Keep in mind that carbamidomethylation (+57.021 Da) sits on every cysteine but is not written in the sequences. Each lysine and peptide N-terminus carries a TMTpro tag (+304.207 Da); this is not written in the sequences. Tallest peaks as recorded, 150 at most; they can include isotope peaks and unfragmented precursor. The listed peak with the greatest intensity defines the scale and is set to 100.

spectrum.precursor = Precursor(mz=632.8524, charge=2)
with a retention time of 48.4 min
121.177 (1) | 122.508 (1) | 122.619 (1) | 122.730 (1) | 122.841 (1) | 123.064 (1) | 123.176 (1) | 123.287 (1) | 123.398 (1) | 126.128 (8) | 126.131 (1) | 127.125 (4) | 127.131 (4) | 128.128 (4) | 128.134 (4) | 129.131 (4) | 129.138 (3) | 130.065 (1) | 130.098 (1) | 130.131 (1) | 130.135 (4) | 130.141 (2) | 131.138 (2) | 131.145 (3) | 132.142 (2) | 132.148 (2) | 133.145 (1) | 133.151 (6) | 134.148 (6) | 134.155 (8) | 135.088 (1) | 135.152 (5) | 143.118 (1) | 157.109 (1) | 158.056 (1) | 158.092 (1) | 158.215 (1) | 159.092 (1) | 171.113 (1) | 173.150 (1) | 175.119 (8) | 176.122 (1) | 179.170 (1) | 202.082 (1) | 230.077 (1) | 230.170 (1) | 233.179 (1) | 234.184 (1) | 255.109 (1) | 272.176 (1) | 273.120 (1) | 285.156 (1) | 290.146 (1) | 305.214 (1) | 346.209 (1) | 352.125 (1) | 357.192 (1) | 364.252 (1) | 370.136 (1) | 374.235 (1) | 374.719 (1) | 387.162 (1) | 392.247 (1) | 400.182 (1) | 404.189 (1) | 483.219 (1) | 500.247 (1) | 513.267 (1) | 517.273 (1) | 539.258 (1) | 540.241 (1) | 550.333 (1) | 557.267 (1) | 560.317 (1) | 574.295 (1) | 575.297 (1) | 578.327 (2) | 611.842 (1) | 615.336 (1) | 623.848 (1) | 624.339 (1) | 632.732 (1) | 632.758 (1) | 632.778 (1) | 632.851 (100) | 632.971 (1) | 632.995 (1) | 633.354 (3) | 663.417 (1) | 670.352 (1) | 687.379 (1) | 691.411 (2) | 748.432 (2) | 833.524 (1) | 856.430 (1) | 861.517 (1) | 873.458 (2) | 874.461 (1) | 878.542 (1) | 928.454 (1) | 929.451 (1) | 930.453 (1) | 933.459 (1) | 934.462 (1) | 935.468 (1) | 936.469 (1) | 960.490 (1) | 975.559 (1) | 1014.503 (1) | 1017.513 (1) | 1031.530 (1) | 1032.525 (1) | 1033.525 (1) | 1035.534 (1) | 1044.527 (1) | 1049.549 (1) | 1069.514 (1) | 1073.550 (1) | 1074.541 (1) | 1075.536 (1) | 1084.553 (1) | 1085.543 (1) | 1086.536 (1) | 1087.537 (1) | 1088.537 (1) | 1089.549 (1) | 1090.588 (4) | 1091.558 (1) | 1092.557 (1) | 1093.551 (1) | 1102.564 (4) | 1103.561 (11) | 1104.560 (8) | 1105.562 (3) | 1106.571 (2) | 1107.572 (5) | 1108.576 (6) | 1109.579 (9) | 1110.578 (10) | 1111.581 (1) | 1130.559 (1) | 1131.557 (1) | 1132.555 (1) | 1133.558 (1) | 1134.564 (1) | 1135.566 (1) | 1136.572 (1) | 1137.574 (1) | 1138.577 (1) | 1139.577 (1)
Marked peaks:
126.128 reporter ion
126.131 reporter ion
127.125 reporter ion
127.131 reporter ion
128.128 reporter ion
128.134 reporter ion
129.131 reporter ion
129.138 reporter ion
130.131 reporter ion
130.135 reporter ion
130.141 reporter ion
131.138 reporter ion
131.145 reporter ion
132.142 reporter ion
132.148 reporter ion
133.145 reporter ion
133.151 reporter ion
134.148 reporter ion
134.155 reporter ion
135.152 reporter ion
157.109 y1-H2O
158.092 y1-NH3
159.092 imm. W
175.119 y1
176.122 y1 M+1
273.120 y2-NH3
285.156 int. GLN
290.146 y2
305.214 tag ion
357.192 int. WIG
364.252 a1
387.162 y3-NH3
392.247 b1
400.182 int. GLND
404.189 y3
500.247 y4-NH3
517.273 y4
550.333 a2
557.267 y5-NH3
560.317 b2-H2O
574.295 y5
575.297 y5 M+1
578.327 b2
623.848 precursor-H2O 2+
624.339 precursor-NH3 2+
632.851 precursor 2+
633.354 precursor 2+ M+1
663.417 a3
670.352 y6-NH3
687.379 y6
691.411 b3
748.432 b4
833.524 a5
856.430 y7-NH3
861.517 b5
873.458 y7
874.461 y7 M+1
975.559 b6
1073.550 b7-NH3
1090.588 b7
Peptide call: SWIGLNDR
Certainty: very high, 99%
Molecular formula: C50[13C]7H90N14[15N]2O16
Precursor mass error: +0.5 ppm
Intensity explained: 71%
Measured neutral mass: 1263.690 Da
Peptide ends: one end was not made by the enzyme
Order taken from the database: none

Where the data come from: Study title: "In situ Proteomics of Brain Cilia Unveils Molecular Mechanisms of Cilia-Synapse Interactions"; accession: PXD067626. In terms of species, the sample is from Mus musculus. Recorded for this sample: extract: streptavidin-enriched biotinylated proteins; fraction: fraction 8. Proteolysis: trypsin. Acquired with HCD fragmentation.